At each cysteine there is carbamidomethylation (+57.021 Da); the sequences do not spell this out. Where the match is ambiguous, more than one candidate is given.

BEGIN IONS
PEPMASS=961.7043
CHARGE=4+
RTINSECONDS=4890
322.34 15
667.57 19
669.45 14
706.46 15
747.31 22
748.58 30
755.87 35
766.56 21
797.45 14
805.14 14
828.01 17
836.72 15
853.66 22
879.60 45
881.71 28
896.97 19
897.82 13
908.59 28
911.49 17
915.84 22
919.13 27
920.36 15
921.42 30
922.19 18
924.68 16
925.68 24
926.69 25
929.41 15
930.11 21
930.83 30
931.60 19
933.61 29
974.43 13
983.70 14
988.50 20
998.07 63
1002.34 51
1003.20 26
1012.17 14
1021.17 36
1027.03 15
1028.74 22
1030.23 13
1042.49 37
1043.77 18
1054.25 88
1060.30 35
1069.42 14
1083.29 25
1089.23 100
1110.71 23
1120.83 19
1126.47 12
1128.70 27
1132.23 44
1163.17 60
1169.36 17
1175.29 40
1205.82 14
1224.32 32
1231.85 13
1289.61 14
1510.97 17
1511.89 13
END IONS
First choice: ISQAVHAAHAEINEAGREVVGS[Phospho]AEAGVDAASVSEEFR
How sure: 45%
Alternatives: IS[Phospho]QAVHAAHAEINEAGREVVGSAEAGVDAASVSEEFR - 30%
The fragments leave the site open.
Ions assigned, taking the likeliest candidate: 1089.23 = b33+++; 998.07 = b30+++; 1132.23 = b34+++; 1175.29 = b35+++; 1042.49 = b20++; 1060.30 = b32+++; 1224.32 = b36+++; 930.83 = y18++; 1110.71 = y10; 766.56 = y6; 924.68 = y8; 1027.03 = b31+++; 836.72 = b24+++; 322.34 = y2; 1289.61 = b25++; 669.45 = y13++; 983.70 = b19-H2O++; 974.43 = b29+++

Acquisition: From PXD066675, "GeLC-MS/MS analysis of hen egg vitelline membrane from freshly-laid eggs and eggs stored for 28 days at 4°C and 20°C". The specimen is from Gallus gallus. Experimental condition: strain: Lohmann Tradition laying hens; material: egg vitelline membrane; time: 28 days storage; treatment: storage at 4 °C. Proteins were subjected to digestion with trypsin. Instrument = LTQ Orbitrap Velos. Fragment masses are of low resolution, good to about 0.5 m/z.